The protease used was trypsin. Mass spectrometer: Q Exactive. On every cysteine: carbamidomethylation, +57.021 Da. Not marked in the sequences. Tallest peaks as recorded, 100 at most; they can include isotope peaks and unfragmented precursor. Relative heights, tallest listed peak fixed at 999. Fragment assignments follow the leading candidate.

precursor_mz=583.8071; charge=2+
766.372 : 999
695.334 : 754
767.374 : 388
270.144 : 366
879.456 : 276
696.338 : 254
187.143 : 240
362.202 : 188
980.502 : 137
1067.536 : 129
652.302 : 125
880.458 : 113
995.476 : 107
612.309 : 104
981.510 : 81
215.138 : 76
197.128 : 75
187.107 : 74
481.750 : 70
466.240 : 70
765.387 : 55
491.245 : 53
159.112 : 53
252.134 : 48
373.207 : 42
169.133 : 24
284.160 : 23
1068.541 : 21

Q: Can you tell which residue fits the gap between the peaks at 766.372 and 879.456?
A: Peak-to-peak difference 113.084; matches leucine or isoleucine (L/I), residue mass 113.084.

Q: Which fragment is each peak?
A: 362.20 = y4; 491.25 = y5; 695.33 = y7; 766.37 = y8; 879.46 = y9; 980.50 = y10; 1067.54 = y11; 187.11 = b2; 481.75 = y10-H2O 2+; 270.14 = b3-H2O; 159.11 = a2; 187.14 = int. TL-CO; 197.13 = int. TL-H2O; 215.14 = int. TL; 373.21 = int. STLA; 696.34 = y7 isotope; 767.37 = y8 isotope; 880.46 = y9 isotope; 981.51 = y10 isotope; 1068.54 = y11 isotope

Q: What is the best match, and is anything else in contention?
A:
1. VSTLAGFEGGTK: secure

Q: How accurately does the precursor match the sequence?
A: The m/z should be 583.8062 in theory, so the error is +1.5 ppm.